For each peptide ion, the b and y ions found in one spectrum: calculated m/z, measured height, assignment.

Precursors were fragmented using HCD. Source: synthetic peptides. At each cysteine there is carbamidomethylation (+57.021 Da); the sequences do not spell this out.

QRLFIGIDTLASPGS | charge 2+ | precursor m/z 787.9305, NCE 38
106.050|20 y1
163.071|40 y2
260.124|999 y3
285.167|40 b2
347.156|190 y4
398.251|20 b3
414.758|10 b7^2
472.272|60 b8^2
522.795|80 b9^2
545.319|60 b4
658.404|90 b5
715.425|150 b6
828.509|90 b7
943.536|360 b8
1044.584|130 b9
1157.668|60 b10
1228.705|80 b11
1315.737|110 b12

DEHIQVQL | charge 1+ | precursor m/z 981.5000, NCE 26
260.160|40 y2
359.229|40 y3
382.136|509 b3
487.287|90 y4
495.220|500 b4
600.372|30 y5
623.278|829 b5
722.347|999 b6
737.430|150 y6
850.405|410 b7
866.473|40 y7

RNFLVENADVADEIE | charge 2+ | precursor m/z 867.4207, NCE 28
148.060|220 y1
261.145|679 y2
271.151|50 b2
390.187|50 y3
418.220|70 b3
437.233|60 b7^2
472.751|110 b8^2
505.214|50 y4
530.265|549 b9^2
531.304|330 b4
576.251|80 y5
579.799|529 b10^2
615.317|210 b11^2
630.372|809 b5
672.831|390 b12^2
675.320|20 y6
737.352|300 b13^2
759.415|370 b6
793.894|40 b14^2
873.458|200 b7
944.495|310 b8
975.427|20 y9
1059.522|999 b9
1104.469|20 y10
1158.590|729 b10
1229.627|490 b11
1344.654|330 b12
1473.697|819 b13
1586.781|20 b14

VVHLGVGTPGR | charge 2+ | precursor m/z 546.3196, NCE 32
175.119|30 y1
199.144|40 b2
329.193|60 y3
336.203|639 b3
430.241|20 y4
447.251|999 y9^2
449.287|120 b4
487.262|200 y5
496.785|60 y10^2
506.309|70 b5
586.331|110 y6
605.377|60 b6
643.352|989 y7
662.398|10 b7
756.436|539 y8
893.495|160 y9

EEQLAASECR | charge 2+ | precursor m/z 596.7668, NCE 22
175.119|30 y1
259.092|90 b2
335.150|100 y2
387.151|250 b3
403.695|10 y7^2
464.192|130 y3
467.724|220 y8^2
500.235|150 b4
532.245|20 y9^2
551.224|669 y4
571.272|180 b5
622.261|999 y5
642.309|110 b6
693.298|939 y6
729.341|20 b7
806.383|340 y7
934.441|120 y8

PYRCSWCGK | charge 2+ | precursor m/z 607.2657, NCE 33
147.113|609 y1
204.134|999 y2
261.123|120 b2
364.165|819 y3
417.224|170 b3
425.687|130 b6^2
477.208|70 y7^2
505.702|100 b7^2
534.213|60 b8^2
550.244|190 y4
558.739|200 y8^2
577.255|140 b4
637.276|80 y5
664.287|280 b5
797.307|120 y6
850.366|729 b6
953.408|190 y7
1010.397|260 b7
1067.419|390 b8
1116.471|240 y8

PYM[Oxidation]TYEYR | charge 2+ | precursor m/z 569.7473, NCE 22
261.123|599 b2
338.182|533 y2
408.159|466 b3
439.689|67 y6^2
467.225|133 y3
509.206|133 b4
521.221|333 y7^2
630.288|200 y4
731.336|599 y5
801.312|200 b6
878.371|999 y6
1041.435|466 y7

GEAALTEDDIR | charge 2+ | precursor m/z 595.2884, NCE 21
175.119|40 y1
187.071|210 b2
258.108|360 b3
288.203|120 y2
329.146|370 b4
403.230|20 y3
431.219|60 y7^2
442.230|360 b5
466.738|40 y8^2
502.256|210 y9^2
518.257|100 y4
543.277|100 b6
647.299|270 y5
672.320|30 b7
748.347|999 y6
787.347|10 b8
861.431|539 y7
902.374|30 b9
932.468|230 y8
1003.505|140 y9
1015.458|10 b10